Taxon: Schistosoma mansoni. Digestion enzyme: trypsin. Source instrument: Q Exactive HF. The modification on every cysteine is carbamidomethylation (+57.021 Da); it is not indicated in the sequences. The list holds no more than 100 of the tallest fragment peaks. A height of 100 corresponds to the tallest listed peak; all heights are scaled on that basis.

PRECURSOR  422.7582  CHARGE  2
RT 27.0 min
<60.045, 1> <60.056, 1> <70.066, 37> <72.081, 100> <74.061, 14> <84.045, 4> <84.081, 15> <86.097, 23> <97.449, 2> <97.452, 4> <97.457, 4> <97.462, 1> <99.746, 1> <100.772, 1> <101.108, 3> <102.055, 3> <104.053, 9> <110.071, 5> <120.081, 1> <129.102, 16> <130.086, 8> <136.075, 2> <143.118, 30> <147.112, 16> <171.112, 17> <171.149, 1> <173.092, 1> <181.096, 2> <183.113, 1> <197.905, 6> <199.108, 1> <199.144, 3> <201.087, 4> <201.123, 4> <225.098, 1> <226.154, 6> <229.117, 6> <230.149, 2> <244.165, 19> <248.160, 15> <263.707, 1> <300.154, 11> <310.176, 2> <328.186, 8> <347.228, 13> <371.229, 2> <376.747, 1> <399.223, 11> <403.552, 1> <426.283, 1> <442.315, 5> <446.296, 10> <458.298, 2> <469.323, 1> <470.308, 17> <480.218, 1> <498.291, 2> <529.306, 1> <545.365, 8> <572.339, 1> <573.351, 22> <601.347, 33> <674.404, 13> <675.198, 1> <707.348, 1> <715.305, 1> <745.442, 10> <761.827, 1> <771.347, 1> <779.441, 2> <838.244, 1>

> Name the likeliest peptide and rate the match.
VAEVVVTK
Confidence: 0.99

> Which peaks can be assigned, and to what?
mz,ion
147.11,y1
248.16,y2
347.23,y3
446.30,y4
545.37,y5
674.40,y6
745.44,y7
171.11,b2
300.15,b3
399.22,b4
498.29,b5
129.10,y1-H2O
130.09,y1-NH3
230.15,y2-H2O
143.12,a2
371.23,a4
171.15,internal VV-CO
173.09,internal AE-CO
183.11,internal VT-H2O
199.14,internal VV
201.09,internal AE
201.12,internal VT
229.12,internal EV
310.18,internal EVV-H2O
328.19,internal EVV
72.08,imm V
74.06,imm T
84.05,imm E-H2O
84.08,imm K-NH3
101.11,imm K
102.06,imm E

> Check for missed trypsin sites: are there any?
It has none.

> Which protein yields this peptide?
Heat shock protein HSP60, putative (A0A3Q0KC41), residues 343 to 350; it is shared, with other genes numbering 1.